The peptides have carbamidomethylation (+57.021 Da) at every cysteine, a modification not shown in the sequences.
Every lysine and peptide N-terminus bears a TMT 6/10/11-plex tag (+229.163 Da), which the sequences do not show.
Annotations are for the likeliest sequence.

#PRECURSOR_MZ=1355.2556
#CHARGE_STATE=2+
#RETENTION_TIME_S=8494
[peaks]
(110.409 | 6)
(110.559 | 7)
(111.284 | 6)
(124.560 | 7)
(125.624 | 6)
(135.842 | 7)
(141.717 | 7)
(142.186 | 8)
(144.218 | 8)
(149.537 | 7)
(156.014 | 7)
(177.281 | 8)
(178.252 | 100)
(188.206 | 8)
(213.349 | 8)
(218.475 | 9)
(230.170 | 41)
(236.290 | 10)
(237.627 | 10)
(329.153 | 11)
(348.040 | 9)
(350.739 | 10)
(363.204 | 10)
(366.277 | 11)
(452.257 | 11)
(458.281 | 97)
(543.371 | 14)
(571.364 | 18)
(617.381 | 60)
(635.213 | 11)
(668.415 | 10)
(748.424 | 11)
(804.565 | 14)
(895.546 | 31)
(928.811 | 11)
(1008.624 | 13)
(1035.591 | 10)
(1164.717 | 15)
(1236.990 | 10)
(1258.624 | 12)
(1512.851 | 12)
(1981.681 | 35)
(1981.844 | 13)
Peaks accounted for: y4 at 617.38; y5 +M at 748.42; b2 +LD at 458.28; b3 +L at 571.36; b4 +P at 668.42; b6 +IN at 895.55; b7 +I at 1008.62; b9 +VG at 1164.72; a3 at 543.37; cleaved tag at 230.17
Plausible peptides:
* LDLPINIVGLAPLCENMPSGK: probable, 90%
Elemental formula: C115[13C]8H207N27[15N]2O34S2 | Precursor error: -1.6 ppm | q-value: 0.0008 | Residues whose order the peaks leave open: L1-D2, I5-N6, V8-G9, L10-N16, P18-K21

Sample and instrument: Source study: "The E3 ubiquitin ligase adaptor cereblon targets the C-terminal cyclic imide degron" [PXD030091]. Species listed for the study: Homo sapiens and Bos taurus. Sample details: material: eye lens; extract: tryptic peptides, high-pH reversed-phase fraction; fraction: 4. The protein sample was treated with trypsin for digestion. Fragmentation was carried out by HCD, with Orbitrap Fusion Lumos as the instrument.